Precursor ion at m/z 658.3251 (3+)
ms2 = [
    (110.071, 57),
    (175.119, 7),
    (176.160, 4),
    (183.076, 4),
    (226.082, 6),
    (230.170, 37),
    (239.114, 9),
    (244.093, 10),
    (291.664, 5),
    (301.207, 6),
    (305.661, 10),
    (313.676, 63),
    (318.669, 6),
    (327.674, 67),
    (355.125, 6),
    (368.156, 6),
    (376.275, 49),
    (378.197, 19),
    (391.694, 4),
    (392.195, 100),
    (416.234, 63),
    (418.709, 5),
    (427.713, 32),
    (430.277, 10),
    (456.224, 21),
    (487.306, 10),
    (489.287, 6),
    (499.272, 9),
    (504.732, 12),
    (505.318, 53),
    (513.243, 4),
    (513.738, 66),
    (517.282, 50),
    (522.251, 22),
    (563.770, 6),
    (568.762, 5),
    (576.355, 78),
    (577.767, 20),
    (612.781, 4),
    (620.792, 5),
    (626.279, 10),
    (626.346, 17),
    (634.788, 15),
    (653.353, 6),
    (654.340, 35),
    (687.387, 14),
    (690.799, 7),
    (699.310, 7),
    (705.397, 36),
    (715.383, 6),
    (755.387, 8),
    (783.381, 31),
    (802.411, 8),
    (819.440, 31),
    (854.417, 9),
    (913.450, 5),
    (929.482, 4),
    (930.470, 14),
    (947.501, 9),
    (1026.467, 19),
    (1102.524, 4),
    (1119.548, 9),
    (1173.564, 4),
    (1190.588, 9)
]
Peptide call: (tmt)-ADTHEAGDQNEAEK(tmt) (99%)
Calculated monoisotopic mass: 1971.9540 Da
Backbone bonds with an ion: 13 of 13
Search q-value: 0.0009
Peptide ends: one end was not made by the enzyme
Labelled peaks: 110.071 = imm. H | 230.170 = cleaved tag | 239.114 = int TH | 244.093 = int DQ | 301.207 = b(1) | 318.669 = b(4)-H2O 2+ | 327.674 = b(4) 2+ | 368.156 = int THE | 376.275 = y(1) | 392.195 = b(5) 2+ | 416.234 = b(2) | 418.709 = b(6)-H2O 2+ | 427.713 = b(6) 2+ | 456.224 = b(7) 2+ | 487.306 = y(2)-H2O | 489.287 = a(3) | 499.272 = b(3)-H2O | 504.732 = b(8)-H2O 2+ | 505.318 = y(2) | 513.738 = b(8) 2+ | 517.282 = b(3) | 568.762 = b(9)-H2O 2+ | 576.355 = y(3) | 577.767 = b(9) 2+ | 626.279 = b(10)-NH3 2+ | 626.346 = a(4) | 634.788 = b(10) 2+ | 654.340 = b(4) | 687.387 = y(4)-H2O | 690.799 = b(11)-NH3 2+ | 699.310 = b(11) 2+ | 705.397 = y(4) | 755.387 = a(5) | 783.381 = b(5) | 802.411 = y(5)-NH3 | 819.440 = y(5) | 854.417 = b(6) | 929.482 = y(6)-H2O | 930.470 = y(6)-NH3 | 947.501 = y(6) | 1026.467 = b(8) | 1102.524 = y(8)-NH3 | 1119.548 = y(8) | 1173.564 = y(9)-NH3 | 1190.588 = y(9)

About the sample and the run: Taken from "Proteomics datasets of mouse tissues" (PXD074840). Taxon: Mus musculus. Recorded for this sample: strain: C57BL/6N; sex: male and female mixed in TMT set. The protease here was trypsin. Spectra were acquired by HCD fragmentation; the instrument was Orbitrap Exploris 240.